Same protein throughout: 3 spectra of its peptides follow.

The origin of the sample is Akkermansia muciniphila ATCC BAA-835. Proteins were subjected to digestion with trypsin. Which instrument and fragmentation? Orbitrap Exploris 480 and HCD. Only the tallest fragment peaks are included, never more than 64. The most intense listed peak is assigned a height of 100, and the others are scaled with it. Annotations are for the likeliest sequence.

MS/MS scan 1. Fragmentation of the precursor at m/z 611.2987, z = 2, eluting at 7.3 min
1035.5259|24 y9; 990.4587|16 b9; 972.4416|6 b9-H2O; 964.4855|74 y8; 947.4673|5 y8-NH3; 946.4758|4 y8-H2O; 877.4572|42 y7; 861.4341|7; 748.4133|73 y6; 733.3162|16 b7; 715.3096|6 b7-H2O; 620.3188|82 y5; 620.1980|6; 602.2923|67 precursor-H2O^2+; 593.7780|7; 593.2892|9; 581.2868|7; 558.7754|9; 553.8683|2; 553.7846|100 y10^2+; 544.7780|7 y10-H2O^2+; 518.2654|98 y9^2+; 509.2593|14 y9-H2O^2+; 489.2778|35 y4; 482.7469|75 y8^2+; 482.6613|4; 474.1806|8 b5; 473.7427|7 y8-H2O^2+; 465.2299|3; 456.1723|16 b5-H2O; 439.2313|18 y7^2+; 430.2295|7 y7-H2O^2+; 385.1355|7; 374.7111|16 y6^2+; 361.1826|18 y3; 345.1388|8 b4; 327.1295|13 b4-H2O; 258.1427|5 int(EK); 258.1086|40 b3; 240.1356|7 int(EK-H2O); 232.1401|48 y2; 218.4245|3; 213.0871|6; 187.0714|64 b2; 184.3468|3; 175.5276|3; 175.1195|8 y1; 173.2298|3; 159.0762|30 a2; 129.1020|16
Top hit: DAASEKMKEGR
Certainty: near certain, 99%

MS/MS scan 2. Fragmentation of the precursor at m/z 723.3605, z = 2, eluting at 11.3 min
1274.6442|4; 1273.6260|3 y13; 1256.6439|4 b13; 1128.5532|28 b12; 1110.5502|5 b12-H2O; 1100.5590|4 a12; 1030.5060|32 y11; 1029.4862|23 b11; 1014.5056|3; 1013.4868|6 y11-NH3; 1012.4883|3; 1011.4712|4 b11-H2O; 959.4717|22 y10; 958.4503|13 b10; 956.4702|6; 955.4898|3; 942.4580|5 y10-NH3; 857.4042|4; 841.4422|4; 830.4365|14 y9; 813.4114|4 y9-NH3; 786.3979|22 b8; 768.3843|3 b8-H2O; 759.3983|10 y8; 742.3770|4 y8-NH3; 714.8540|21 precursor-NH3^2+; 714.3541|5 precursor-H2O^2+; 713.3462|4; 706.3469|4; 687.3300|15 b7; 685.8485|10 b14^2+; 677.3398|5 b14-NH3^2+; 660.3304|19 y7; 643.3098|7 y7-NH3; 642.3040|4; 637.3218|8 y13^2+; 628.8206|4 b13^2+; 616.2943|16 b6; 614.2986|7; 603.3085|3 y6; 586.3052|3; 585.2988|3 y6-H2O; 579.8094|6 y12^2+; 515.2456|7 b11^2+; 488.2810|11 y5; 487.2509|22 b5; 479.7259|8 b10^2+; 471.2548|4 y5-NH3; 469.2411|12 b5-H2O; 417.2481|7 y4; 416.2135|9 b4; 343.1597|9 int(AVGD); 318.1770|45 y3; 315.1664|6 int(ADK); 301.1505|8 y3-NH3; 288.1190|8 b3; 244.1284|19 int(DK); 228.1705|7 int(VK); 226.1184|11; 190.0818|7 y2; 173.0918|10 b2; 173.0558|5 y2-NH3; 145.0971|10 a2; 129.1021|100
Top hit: TADKAEAVGDAVKNG
Certainty: very likely, 90%

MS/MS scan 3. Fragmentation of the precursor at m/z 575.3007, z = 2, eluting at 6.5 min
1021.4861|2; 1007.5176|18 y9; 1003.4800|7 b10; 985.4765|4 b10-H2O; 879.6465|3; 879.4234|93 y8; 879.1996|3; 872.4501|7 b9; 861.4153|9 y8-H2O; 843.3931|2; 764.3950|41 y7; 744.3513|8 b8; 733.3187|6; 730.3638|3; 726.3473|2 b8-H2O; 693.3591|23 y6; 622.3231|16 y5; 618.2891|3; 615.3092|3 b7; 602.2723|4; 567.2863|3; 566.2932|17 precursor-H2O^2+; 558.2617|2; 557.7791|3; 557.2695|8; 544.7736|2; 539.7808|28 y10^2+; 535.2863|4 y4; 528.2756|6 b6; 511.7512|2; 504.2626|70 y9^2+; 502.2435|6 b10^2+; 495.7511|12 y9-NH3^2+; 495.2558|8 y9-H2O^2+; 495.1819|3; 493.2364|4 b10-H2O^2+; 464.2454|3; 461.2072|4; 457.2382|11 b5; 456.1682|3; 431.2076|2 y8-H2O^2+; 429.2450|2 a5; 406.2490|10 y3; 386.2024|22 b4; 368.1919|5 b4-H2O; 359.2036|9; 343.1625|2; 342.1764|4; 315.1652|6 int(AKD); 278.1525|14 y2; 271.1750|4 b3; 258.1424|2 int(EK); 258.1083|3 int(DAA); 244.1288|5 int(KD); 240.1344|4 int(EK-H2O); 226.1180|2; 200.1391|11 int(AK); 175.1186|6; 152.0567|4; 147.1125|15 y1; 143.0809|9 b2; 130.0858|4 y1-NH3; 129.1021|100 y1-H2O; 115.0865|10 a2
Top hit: AAKDAASEKMK
Certainty: near certain, 99%

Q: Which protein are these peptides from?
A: Late embryogenesis abundant protein (Amuc_0882, B2UQI0).

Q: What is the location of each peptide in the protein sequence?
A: AAKDAASEKMK (50-60), DAASEKMKEGR (53-63), TADKAEAVGDAVKNG (95-109).

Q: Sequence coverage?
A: Coverage = 29/109 residues = 27%.